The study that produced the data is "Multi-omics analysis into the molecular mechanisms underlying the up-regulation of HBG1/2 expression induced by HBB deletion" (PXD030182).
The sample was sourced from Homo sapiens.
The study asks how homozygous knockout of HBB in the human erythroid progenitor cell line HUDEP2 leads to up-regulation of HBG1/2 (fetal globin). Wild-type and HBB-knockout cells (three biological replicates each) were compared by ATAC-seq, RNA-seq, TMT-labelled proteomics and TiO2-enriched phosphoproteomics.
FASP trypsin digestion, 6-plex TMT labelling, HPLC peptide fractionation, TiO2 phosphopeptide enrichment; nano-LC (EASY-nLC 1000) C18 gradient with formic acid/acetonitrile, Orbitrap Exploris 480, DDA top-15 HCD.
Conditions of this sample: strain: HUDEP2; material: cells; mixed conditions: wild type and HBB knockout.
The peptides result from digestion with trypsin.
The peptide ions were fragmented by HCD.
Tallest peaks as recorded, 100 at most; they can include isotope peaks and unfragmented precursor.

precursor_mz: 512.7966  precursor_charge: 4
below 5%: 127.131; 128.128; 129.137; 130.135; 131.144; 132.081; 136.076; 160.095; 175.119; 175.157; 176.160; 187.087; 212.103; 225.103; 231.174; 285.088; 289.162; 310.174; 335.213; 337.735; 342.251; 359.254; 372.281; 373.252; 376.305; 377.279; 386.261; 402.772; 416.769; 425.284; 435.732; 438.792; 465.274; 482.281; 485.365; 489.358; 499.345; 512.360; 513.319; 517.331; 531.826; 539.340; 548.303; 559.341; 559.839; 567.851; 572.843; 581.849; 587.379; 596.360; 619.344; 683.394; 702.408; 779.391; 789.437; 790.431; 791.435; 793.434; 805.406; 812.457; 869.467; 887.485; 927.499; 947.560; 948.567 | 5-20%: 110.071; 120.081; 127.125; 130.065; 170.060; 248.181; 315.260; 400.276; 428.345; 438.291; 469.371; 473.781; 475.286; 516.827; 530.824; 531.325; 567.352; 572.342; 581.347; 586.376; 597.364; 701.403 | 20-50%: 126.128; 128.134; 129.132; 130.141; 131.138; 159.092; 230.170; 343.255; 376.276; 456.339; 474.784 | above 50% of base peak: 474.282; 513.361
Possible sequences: {"(tmt)-K(tmt)SASDLTWDN(-nh3)LK(tmt)": "75%", "other": "25%"}
Precursor neutral mass: 2047.157 Da
Annotated peaks: reporter ion at 126.128, reporter ion at 127.125, reporter ion at 127.131, reporter ion at 128.128, reporter ion at 128.134, reporter ion at 129.132, reporter ion at 129.137, reporter ion at 130.135, reporter ion at 130.141, reporter ion at 131.138, reporter ion at 131.144, Imm-W at 159.092, Imm-W 13C at 160.095, tag ion at 230.170, tag ion 13C at 231.174, b2^2+ at 337.735, y1-17 at 359.254, b3^2+ at 373.252, y1 at 376.276, y1 13C at 377.279, b4^2+ at 416.769, y5-17^2+ at 435.732, b5-18^2+ at 465.274, b5^2+ at 474.282, b5^2+ 13C at 474.784, b5^2+ 13C2 at 475.286, y2 at 489.358, b6^2+ at 530.824, b6^2+ 13C at 531.325, b6^2+ 13C2 at 531.826, b7-18^2+ at 572.342, b7-18^2+ 13C at 572.843, b7^2+ at 581.347, b7^2+ 13C at 581.849, y3 at 586.376, y3 13C at 587.379, y4-18 at 683.394, y4 at 701.403, y4 13C at 702.408, y5-18 at 869.467, y5 at 887.485, b5 at 947.560, b5 13C at 948.567